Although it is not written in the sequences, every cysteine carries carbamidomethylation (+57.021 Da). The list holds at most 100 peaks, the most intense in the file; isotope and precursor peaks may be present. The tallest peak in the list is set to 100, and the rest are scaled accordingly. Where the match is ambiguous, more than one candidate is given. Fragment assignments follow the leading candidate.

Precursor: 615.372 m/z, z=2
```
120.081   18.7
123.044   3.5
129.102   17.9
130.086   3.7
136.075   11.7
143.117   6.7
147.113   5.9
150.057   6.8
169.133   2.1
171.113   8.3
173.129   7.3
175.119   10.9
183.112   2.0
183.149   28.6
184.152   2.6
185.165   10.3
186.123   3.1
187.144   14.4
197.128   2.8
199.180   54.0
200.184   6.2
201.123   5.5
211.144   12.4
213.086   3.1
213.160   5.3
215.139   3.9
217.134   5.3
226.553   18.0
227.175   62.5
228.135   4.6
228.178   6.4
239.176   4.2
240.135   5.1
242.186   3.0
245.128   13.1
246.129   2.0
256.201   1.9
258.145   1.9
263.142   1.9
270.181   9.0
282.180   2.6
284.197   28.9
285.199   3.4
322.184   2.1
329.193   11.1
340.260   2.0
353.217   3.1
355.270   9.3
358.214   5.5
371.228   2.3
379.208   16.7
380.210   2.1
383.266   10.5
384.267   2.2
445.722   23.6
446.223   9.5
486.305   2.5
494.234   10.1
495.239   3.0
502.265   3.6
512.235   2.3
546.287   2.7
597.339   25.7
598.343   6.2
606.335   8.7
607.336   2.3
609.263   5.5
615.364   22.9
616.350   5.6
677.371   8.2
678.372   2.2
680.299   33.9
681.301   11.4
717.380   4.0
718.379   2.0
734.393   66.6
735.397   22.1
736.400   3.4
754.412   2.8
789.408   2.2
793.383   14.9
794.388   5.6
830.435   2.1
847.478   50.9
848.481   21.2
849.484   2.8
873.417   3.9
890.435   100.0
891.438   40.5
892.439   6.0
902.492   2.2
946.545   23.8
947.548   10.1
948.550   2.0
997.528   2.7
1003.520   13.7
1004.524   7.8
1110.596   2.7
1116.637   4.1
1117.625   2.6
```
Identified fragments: imm(F) = 120.08; a2 = 143.12; b2 = 171.11; y1 = 175.12; a3 = 256.20; int. GIV = 270.18; b3 = 284.20; b3 13C = 285.20; y2 = 322.18; a4 = 355.27; b4 = 383.27; b4 13C = 384.27; y5 = 606.34; y5 13C = 607.34; y6 = 677.37; y6 13C = 678.37; y7 = 734.39; y7 13C = 735.40; y7 13C2 = 736.40; y8 = 847.48; y8 13C = 848.48; y8 13C2 = 849.48; y9 = 946.55; y9 13C = 947.55; y9 13C2 = 948.55
ID: LGIVIGAGNLFR [99%]
Modified residues: none
Formula: C57H96N16O14
Calculated monoisotopic mass: 1228.7292 Da
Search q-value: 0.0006
Protein match: Uridylate kinase (pyrH, H9UCA6)
Residues: 44-55
Neutral mass: 1228.729 Da
Stretches of unproven order: L1-G2, G8-L10
Likely co-fragmented peptide: LIIPIADDFGR (2+), giving b2 = 227.18; b3 = 340.26; y3 = 379.21; y4 = 494.23; y5 = 609.26; y6 = 680.30; y7 = 793.38; y8 = 890.44; y9 = 1003.52

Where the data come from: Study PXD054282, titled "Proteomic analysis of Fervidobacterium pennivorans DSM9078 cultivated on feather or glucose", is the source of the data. Sampled organism(s): Fervidobacterium pennivorans DSM 9078. Recorded for this sample: strain: DSM 9078; genome: CP003260. The protease here was trypsin. For these measurements the instrument was Orbitrap Exploris 480.